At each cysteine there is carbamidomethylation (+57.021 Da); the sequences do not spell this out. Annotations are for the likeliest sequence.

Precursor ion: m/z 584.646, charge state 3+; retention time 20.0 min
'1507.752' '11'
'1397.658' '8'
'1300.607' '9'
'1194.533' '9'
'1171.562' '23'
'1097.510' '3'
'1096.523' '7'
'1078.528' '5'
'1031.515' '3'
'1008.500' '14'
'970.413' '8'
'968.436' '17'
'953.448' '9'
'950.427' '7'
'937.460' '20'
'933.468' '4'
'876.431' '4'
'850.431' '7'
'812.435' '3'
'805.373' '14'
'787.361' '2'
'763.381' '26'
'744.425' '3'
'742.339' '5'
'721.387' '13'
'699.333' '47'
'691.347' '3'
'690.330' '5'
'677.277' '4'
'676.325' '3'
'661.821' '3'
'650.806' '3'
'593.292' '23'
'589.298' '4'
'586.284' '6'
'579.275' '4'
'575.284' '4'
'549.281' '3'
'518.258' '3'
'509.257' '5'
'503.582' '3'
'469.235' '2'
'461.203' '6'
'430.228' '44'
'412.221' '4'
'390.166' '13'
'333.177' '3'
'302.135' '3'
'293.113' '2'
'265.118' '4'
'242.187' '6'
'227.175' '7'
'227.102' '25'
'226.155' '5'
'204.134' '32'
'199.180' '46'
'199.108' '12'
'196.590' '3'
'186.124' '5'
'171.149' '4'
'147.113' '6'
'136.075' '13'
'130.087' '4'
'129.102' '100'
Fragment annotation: y1-18 (129.102); y1-17 (130.087); Imm-Y (136.075); y1 (147.113); y2-18 (186.124); int(PE-28) (199.108); a2 (199.180); y2 (204.134); int(KP) (226.155); int(PE) (227.102); b2 (227.175); int(IK) (242.187); int(EY-28) (265.118); int(EY) (293.113); y3 (333.177); int(PEY) (390.166); y4-18 (412.221); y4 (430.228); int(PEYA) (461.203); y8(2+) (469.235); y13(3+) (509.257); int(KPEY) (518.258); y5-18 (575.284); y10(2+) (586.284); y5 (593.292); y11(2+) (650.806); int(PEYASE) (677.277); y12-18(2+) (690.330); y12(2+) (699.333); y6 (721.387); b6 (744.425); y13(2+) (763.381); y7 (850.431); y8 (937.460); y9 (1008.500); y10 (1171.562); y11 (1300.607); y12 (1397.658); y13-18 (1507.752)
Best hit: LIKPEYASEKYPEGK (99%)
PTMs: none
Elemental formula: C81H126N18O25
Protein: 6-phosphogluconate dehydrogenase, decarboxylating (SMACR_02832, A0A8S9A005)
Residues: 458-472
Precursor neutral mass: 1750.916 Da
Peptide ends: one end was not made by the enzyme
Order not shown by the fragments: none

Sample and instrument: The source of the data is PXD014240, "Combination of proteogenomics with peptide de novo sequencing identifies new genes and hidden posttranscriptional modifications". Source organism: Sordaria macrospora. Proteins were digested with trypsin.